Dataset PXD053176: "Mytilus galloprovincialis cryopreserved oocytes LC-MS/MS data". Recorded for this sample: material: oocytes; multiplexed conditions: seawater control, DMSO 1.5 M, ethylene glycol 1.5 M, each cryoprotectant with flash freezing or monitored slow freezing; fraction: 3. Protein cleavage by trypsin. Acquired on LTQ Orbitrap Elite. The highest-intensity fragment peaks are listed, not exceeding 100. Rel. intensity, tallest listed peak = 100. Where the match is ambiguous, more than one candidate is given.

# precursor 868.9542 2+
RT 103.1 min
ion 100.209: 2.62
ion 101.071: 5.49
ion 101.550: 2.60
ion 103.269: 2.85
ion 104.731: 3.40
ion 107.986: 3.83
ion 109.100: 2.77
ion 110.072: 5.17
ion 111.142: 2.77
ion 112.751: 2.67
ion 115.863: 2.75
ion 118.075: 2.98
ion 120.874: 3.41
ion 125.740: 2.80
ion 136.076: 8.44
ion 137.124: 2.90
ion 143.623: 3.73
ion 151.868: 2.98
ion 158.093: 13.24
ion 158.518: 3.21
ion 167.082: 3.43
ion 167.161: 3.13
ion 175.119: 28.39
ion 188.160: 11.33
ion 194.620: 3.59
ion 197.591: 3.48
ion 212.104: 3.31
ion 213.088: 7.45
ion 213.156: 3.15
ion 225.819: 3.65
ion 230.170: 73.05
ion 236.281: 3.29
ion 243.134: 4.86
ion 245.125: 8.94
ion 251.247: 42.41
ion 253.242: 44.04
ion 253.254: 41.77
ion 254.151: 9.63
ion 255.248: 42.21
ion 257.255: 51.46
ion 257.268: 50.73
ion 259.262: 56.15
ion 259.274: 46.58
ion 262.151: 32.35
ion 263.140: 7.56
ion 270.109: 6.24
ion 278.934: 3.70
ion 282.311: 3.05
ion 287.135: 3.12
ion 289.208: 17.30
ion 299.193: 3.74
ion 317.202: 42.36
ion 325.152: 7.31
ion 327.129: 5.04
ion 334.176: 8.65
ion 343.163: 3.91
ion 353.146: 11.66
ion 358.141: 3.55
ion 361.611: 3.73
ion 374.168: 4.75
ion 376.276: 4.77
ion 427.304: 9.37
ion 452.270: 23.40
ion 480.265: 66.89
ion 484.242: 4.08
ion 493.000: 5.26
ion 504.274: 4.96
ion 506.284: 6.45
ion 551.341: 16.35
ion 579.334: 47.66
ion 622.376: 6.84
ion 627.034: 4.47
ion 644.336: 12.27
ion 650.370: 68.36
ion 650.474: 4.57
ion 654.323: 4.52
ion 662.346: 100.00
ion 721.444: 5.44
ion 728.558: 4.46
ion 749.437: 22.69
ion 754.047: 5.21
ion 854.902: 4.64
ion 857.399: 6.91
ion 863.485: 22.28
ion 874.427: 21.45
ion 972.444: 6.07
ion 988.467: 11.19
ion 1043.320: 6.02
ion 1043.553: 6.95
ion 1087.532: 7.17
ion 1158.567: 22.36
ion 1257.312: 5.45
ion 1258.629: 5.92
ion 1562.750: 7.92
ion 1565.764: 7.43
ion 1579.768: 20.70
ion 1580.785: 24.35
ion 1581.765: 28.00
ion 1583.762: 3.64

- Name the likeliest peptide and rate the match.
  (+229.16)-SYVAVNPDGTLESR
Reliability: 99%

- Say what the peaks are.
  175.119 y1; 262.151 y2; 504.274 y4; 662.346 y6; 874.427 y8; 988.467 y9; 1087.532 y10; 1158.567 y11; 317.202 b1; 480.265 b2; 579.334 b3; 650.370 b4; 749.437 b5; 863.485 b6; 158.093 y1-NH3; 245.125 y2-NH3; 374.168 y3-NH3; 644.336 y6-H2O; 857.399 y8-NH3; 289.208 a1; 452.270 a2; 551.341 a3; 622.376 a4; 721.444 a5; 212.104 internal NP; 213.088 internal PD; 243.134 internal LE; 263.140 internal YV; 270.109 internal PDG; 327.129 internal NPD; 334.176 internal YVA; 484.242 internal PDGTL; 136.076 immonium Y; 230.170 cleaved tag

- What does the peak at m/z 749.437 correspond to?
  It is b5 at m/z 749.437: the first 5 residues (SYVAV), charge 1+.

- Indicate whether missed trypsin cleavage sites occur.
  No missed cleavages.

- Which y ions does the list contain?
  y1, y2, y4, y6, y8, y9, y10 and y11.

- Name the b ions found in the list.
  b1, b2, b3, b4, b5 and b6.